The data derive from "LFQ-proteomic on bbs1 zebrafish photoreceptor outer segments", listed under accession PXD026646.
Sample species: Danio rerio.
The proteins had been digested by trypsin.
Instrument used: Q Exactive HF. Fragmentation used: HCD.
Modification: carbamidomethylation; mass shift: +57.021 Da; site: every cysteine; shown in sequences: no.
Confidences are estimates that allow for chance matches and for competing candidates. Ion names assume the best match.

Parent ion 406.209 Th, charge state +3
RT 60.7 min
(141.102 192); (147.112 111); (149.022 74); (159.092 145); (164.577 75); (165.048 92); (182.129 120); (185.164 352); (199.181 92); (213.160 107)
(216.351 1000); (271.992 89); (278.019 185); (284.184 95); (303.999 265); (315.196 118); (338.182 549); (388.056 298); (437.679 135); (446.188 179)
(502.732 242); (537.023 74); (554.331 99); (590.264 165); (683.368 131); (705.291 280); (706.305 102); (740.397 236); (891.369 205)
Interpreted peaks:
ion	m/z
imm W	159.092
a2	185.164
b2	213.160
y2	338.182
y6-NH3^2	437.679
y6^2	446.188
y7^2	502.732
y4	590.264
y5	705.291
y6	891.369
Best match: VLLWDHDYR (0.99)
Modifications: none
Calculated monoisotopic mass: 1215.6037 Da
Explained intensity: 41%
Cleavages seen: 5 of 8
Protein: Echinoderm microtubule-associated protein-like 2 (eml2, Q4KMH7)
Location: 474-482
Species: Danio rerio
Order not shown by the fragments: V1-L2, H6-D7, Y8-R9